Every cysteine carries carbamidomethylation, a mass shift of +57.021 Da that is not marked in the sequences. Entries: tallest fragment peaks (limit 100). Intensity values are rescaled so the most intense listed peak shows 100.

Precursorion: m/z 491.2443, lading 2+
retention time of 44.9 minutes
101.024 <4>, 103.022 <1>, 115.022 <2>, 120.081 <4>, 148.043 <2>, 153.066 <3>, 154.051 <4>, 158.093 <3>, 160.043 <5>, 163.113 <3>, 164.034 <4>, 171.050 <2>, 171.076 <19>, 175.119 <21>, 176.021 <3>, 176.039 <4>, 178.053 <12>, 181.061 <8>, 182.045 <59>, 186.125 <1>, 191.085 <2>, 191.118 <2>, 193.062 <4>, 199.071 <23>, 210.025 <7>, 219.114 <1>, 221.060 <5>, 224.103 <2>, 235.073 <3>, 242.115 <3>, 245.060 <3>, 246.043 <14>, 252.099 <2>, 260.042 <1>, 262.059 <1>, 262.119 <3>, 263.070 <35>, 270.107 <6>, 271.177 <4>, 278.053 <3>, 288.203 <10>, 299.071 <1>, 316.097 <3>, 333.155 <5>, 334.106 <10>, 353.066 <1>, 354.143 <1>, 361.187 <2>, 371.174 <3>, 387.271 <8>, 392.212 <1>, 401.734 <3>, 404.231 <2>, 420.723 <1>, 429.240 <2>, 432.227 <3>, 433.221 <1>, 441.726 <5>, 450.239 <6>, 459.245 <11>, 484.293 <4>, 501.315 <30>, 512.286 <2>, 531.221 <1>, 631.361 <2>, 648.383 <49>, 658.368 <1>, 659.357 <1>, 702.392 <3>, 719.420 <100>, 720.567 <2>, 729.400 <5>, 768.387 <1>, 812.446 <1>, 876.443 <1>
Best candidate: DM[Oxidation]AFNVLR (confidence 99%)
Mods: oxidation on M2 | Backbone bonds with an ion: 6 of 7 | Neutral mass: 980.474 Da | Residues the ladder does not order: D1-M2
Assigned peaks: 120.081 is Imm-F | 158.093 is y1-NH3 | 175.119 is y1 | 191.118 is int(AF-CO) | 199.071 is b2-CH4SO | 219.114 is int(AF) | 235.073 is a2 | 245.060 is b2-H2O | 262.119 is int(FN) | 263.070 is b2 | 270.107 is b3-CH4SO | 271.177 is y2-NH3 | 288.203 is y2 | 316.097 is b3-H2O | 333.155 is int(AFN) | 334.106 is b3 | 361.187 is int(FNV) | 387.271 is y3 | 432.227 is int(AFNV) | 459.245 is precursor-CH4SO++ | 484.293 is y4-NH3 | 501.315 is y4 | 531.221 is b5-CH4SO | 631.361 is y5-NH3 | 648.383 is y5 | 702.392 is y6-NH3 | 719.420 is y6

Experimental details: For digestion, trypsin was used. Run on Q Exactive, fragmented with HCD.